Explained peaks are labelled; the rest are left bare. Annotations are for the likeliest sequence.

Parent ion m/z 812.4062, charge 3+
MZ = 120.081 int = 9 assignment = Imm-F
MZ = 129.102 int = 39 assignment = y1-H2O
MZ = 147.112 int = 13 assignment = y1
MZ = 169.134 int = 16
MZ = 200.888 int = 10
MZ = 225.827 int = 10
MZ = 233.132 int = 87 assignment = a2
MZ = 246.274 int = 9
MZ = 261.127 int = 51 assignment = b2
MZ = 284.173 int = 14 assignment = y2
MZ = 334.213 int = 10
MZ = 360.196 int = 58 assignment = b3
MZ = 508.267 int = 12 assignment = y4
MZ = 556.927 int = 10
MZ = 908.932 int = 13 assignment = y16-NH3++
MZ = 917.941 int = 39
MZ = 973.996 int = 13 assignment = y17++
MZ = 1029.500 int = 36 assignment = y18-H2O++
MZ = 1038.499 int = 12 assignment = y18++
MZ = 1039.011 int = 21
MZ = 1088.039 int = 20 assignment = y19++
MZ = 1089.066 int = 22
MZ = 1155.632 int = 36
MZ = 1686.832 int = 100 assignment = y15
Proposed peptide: M[+15.9949]LVELFPDLEGGRPIEDSHHK
Estimated confidence: 0.90
Modified residues: oxidation on M1
Formula: C107H167N29O34S
Mass error: +0.7 ppm
Bonds covered: 7 of 20
Protein match: Geranylgeranyl transferase type-2 subunit alpha (LOC113493518, A0A7E5VGD0)
Taxon: Trichoplusia ni
Neutral mass: 2434.197 Da
Stretches of unproven order: M1-L2, L5-F6, P7-D17, S18-H19

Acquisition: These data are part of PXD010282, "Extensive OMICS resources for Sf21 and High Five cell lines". Species in the dataset: Spodoptera frugiperda and Trichoplusia ni. Sample conditions: strain: High Five; material: cells; extract: tryptic peptides, high pH reversed-phase prefractionated; method: MaxQuant Andromeda peak list, HCD FTMS. Peptides were generated by digestion with trypsin. Processing: isotope clusters collapsed and converted to charge 1; other peaks left as measured.